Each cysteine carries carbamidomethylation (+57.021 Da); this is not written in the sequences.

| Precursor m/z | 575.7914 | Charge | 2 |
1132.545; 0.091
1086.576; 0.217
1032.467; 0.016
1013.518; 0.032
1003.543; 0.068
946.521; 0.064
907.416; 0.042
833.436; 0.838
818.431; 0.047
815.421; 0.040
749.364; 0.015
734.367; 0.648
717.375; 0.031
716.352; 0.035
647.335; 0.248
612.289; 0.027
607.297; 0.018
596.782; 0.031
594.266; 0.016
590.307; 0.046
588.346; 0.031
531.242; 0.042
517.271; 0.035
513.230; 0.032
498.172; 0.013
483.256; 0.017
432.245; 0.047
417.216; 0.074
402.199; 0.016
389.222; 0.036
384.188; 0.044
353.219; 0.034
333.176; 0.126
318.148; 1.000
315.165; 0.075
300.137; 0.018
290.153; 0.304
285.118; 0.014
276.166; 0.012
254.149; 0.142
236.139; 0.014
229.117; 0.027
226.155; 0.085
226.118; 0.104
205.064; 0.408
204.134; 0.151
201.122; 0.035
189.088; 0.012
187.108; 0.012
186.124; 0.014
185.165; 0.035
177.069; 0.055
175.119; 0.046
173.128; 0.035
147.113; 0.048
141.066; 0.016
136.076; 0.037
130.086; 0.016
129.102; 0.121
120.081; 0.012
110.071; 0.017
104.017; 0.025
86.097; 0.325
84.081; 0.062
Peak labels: [(147.113, "y(1) +K"), (204.134, "y(2) +G"), (333.176, "y(3) +E"), (432.245, "y(4) +V"), (647.335, "y(7) +GGT"), (734.367, "y(8) +S"), (833.436, "y(9) +V"), (946.521, "y(10) +I"), (1003.543, "y(11) +G"), (205.064, "b(2) +M(ox)G"), (318.148, "b(3) +I"), (417.216, "b(4) +V"), (129.102, "y(1)-H2O"), (130.086, "y(1)-NH3"), (186.124, "y(2)-H2O"), (187.108, "y(2)-NH3"), (315.165, "y(3)-H2O"), (716.352, "y(8)-H2O"), (815.421, "y(9)-H2O"), (141.066, "b(2)-CH4SO"), (254.149, "b(3)-CH4SO"), (300.137, "b(3)-H2O"), (353.219, "b(4)-CH4SO"), (177.069, "a(2)"), (290.153, "a(3)"), (389.222, "a(4)"), (173.128, "int. TV-CO"), (201.122, "int. TV"), (229.117, "int. VE"), (84.081, "imm. K-NH3"), (86.097, "imm. L/I")]
Best candidate: M(ox)GIVSGGTVEGK
Estimated probability: 0.99
Lower-ranked matches: none
Modified residues: oxidation on M1
Elemental formula: C47H83N13O18S
Calculated mass: 1149.5700 Da
Precursor error: -1.5 ppm
Backbone bonds with an ion: 9 of 11
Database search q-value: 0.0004
Measured neutral mass: 1149.568 Da
Residues whose order the peaks leave open: G6-T8

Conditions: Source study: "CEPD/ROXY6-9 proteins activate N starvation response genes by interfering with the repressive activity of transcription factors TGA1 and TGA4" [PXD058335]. Sample organism: Arabidopsis thaliana. Experimental condition: strain: Col-0; material: root; treatment: biotin 150 µM, 1 h; extract: streptavidin pull-down of biotinylated proteins. Proteins were subjected to digestion with trypsin. Analysis was carried out on Q Exactive HF. Fragment peaks have been charge-reduced to 1+ wherever their charge could be determined.